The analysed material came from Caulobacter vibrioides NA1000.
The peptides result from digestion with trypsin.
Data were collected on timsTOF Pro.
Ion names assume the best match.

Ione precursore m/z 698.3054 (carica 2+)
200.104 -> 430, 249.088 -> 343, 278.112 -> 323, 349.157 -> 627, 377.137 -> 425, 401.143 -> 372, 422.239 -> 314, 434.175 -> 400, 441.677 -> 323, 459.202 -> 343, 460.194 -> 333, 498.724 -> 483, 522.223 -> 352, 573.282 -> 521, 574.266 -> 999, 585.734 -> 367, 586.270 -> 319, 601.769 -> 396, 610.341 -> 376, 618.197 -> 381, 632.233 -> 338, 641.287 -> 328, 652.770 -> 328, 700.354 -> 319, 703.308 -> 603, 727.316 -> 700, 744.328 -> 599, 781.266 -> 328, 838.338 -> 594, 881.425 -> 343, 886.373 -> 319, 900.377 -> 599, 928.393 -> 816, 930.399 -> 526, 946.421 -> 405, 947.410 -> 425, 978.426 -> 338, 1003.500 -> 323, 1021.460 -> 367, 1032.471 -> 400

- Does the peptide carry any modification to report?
  Yes, oxidation on M4.

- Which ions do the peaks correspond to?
  200.10 is b2 | 349.16 is y3 | 401.14 is b4-17 | 574.27 is b6 | 703.31 is b7 | 928.39 is b9-18 | 946.42 is b9 | 978.43 is y9

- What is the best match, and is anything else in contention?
  QAAM[+15.9949]GVEGWTMQA [0.98]

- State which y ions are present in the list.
  y3 and y9.

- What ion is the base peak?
  Peak at m/z 574.266, assigned b6: the first 6 residues (QAAMGV), charge 1+.

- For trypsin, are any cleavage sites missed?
  No, none.

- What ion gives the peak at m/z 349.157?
  You are looking at y3 at m/z 349.157, which corresponds to the last 3 residues (MQA), charge 1+.